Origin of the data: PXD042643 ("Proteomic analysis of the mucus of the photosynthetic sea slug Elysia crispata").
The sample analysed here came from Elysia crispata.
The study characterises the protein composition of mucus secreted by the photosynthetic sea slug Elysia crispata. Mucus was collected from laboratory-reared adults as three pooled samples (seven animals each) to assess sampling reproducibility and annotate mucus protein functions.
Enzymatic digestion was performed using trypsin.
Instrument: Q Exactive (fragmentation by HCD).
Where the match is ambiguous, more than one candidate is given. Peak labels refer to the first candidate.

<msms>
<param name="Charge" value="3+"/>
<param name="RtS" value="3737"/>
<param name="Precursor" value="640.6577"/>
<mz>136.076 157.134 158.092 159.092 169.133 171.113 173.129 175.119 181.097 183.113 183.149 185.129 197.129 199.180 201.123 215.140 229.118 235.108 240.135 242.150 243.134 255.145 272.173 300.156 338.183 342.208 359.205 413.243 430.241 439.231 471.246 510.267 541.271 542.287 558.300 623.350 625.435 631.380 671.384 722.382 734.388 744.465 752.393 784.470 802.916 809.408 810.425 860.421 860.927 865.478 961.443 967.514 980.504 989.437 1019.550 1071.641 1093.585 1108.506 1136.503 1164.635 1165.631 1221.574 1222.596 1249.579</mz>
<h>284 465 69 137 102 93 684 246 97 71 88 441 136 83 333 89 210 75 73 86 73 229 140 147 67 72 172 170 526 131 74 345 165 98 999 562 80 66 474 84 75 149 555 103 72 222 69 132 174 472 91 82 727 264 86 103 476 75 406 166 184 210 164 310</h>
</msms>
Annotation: y1-NH3 at 158.09 | imm. W at 159.09 | a2 at 173.13 | y1 at 175.12 | b2-H2O at 183.11 | b2 at 201.12 | y2-NH3 at 255.15 | y2 at 272.17 | y3 at 359.21 | y4 at 430.24 | y5-NH3 at 541.27 | y5 at 558.30 | y6 at 671.38 | y7 at 784.47 | y13^2+ at 802.92 | y14^2+ at 860.42 | y14^2+ iso1 at 860.93 | a8 at 961.44 | b8 at 989.44 | a9 at 1108.51 | b9 at 1136.50 | b10 at 1249.58
Peptide matches:
1. SLDSWRDEFLIQASPR - 99%
Chemical formula: C85H130N24O27
Precursor error: -1.3 ppm
Share of listed intensity explained: 42%
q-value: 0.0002
Protein: Ras-related protein Rab-7a (RRG08_003851, A0AAE0ZE97)
Residues: 98-113
Species: Elysia crispata
Observed mass: 1918.951 Da
Residues the ladder does not order: S1-L2, S4-E8